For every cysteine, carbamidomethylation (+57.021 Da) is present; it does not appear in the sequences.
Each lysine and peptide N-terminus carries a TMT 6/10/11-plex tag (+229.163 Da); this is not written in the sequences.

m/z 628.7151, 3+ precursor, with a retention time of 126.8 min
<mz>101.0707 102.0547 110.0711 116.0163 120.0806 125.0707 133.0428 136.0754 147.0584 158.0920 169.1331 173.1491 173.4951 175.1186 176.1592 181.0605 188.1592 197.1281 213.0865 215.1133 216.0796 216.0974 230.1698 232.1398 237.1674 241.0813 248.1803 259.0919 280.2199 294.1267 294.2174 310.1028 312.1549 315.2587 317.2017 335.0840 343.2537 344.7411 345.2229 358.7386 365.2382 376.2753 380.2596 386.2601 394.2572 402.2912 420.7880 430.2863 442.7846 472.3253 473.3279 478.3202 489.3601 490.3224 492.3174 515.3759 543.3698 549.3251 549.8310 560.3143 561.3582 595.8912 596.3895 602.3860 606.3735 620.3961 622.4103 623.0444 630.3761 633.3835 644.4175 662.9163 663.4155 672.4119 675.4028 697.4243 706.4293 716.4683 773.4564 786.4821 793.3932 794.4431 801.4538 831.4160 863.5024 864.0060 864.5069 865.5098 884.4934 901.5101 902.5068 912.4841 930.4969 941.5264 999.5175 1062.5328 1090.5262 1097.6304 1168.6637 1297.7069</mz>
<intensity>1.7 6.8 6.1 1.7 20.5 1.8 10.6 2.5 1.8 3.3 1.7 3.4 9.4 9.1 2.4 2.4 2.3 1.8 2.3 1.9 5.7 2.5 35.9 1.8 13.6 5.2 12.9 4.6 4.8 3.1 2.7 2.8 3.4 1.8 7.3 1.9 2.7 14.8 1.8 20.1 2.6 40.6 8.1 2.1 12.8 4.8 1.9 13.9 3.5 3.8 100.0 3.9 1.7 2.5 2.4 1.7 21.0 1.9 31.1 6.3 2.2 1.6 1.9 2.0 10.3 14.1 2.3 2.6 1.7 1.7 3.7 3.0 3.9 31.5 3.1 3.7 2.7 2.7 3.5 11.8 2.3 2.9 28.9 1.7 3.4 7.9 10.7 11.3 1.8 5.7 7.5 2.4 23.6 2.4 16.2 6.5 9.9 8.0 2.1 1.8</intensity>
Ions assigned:
175.1186	y1
232.1398	y2
345.2229	y3
560.3143	y5
786.4821	y7
901.5101	y8
1097.6304	y10
1168.6637	y11
1297.7069	y12
294.2174	b1^2+
716.4683	b2
358.7386	b2^2+
394.2572	b3^2+
442.7846	b4^2+
492.3174	b5^2+
549.8310	b6^2+
606.3735	b7^2+
662.9163	b8^2+
706.4293	b9^2+
158.0920	y1-NH3
215.1133	y2-NH3
697.4243	b9-H2O^2+
623.0444	p-NH3^3+
101.0707	immonium Q
102.0547	immonium E
230.1698	intact tag
663.4155	b8^2+ isotope
ID: KEAPVDLLSQIGR - 99%
Molecular formula: C78[13C]8H148N20[15N]2O24 | Precursor error: -0.6 ppm | Explained intensity: 26% | Backbone bonds with an ion: 12 of 12 | Precursor neutral mass: 1883.123 Da | Residues whose order the peaks leave open: none

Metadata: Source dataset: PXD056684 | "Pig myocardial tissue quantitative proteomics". The biological source of the sample is Sus scrofa domesticus. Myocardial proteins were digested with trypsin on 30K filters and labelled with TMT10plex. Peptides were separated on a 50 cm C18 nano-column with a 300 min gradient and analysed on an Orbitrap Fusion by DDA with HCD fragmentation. The sample: strain: Large White; material: myocardial tissue. Proteolytic enzyme: trypsin. The measurements used Orbitrap Fusion as the mass spectrometer and HCD for fragmentation.